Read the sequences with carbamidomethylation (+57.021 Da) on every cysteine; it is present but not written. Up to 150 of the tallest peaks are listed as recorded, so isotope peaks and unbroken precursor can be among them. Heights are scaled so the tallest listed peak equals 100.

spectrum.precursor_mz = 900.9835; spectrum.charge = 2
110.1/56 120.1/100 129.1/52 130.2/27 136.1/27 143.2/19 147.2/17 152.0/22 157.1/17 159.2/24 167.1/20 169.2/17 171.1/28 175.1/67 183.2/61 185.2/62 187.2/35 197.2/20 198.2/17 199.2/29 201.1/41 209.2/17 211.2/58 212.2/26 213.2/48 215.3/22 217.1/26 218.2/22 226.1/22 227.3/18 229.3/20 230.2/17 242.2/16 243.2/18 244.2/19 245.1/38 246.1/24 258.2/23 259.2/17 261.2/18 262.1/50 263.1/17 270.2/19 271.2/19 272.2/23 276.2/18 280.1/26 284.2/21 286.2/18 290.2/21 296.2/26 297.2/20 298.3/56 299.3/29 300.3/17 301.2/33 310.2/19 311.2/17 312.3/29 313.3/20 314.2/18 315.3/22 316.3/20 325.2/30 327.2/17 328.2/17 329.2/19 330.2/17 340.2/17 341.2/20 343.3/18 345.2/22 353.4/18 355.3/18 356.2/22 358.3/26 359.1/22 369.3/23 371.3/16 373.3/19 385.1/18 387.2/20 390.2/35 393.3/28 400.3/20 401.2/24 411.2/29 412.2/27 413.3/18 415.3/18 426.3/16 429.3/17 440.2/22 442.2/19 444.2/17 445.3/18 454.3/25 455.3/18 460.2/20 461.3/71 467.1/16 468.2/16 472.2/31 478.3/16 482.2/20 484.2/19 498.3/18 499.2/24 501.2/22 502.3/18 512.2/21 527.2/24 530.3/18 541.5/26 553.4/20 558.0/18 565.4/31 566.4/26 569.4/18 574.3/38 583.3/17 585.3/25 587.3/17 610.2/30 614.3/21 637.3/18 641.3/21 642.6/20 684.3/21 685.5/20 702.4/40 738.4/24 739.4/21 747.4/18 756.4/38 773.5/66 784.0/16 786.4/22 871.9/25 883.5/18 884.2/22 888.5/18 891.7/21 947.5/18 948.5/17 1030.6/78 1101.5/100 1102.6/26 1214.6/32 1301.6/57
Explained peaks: imm F (120.1), b2 (143.2), y1-H2O (157.1), y1 (175.1), y2-NH3 (245.1), y2 or a3 (262.1), b3-H2O (272.2), b3 (290.2), b4-H2O (369.3), b4 (387.2), y3 (390.2), y4-NH3 (444.2), y4 (461.3), a5 (472.2), b5-H2O (482.2), y5 (574.3), b6 (587.3), y6 (702.4), y14++ or y7-NH3 (756.4), y7 (773.5), y9 (1030.6), y10 (1101.5), y10 isotope (1102.6), y11 (1214.6), y12 (1301.6)
Rank 1: AAFPLSLAQEAQIAQSR
Assignment confidence: 99%
Formula: C79H129N23O25
Error: -0.3 ppm
Cleavages seen: 13 of 16
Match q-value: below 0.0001
Precursor neutral mass: 1799.952 Da
Residues the ladder does not order: Q9-E10, Q15-S16

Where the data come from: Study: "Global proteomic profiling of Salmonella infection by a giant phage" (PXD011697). Sample organism: Salmonella phage SPN3US. Sample details: material: cells; medium: M9CA medium with glucose. The digestion used trypsin. The instrument in this experiment was Orbitrap Fusion Lumos. Fragment m/z values are accurate only to about 0.5.